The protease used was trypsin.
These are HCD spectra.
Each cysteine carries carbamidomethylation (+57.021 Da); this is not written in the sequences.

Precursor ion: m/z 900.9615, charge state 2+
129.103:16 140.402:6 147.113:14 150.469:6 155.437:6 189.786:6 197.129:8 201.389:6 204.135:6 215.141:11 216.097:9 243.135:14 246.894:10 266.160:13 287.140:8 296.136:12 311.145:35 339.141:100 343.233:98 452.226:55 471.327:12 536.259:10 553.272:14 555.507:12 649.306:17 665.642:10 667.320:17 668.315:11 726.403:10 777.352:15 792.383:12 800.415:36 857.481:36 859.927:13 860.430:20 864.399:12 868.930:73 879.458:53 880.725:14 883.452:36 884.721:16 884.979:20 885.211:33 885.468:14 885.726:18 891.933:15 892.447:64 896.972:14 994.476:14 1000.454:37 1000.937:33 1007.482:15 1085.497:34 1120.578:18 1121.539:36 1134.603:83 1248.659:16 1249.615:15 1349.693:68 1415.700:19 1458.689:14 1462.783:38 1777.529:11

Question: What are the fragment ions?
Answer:
* 147.113 = y1
* 343.233 = y3
* 471.327 = y4
* 1134.603 = y9
* 1248.659 = y10
* 1349.693 = y11
* 1462.783 = y12
* 800.415 = y13++
* 339.141 = b3
* 452.226 = b4
* 553.272 = b5
* 667.320 = b6
* 1458.689 = b12
* 129.103 = y1-H2O
* 649.306 = b6-H2O
* 311.145 = a3
* 892.447 = p-NH3++
* 197.129 = int PV
* 215.141 = int LT
* 216.097 = int TN
* 266.160 = int HK
* 792.383 = int PWNEHK

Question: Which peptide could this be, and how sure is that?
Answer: (+43.01)-SAHLTNPWNEHKPVK (prob. 99%)

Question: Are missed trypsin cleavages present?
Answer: No missed sites.

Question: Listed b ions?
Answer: b3, b4, b5, b6 and b12.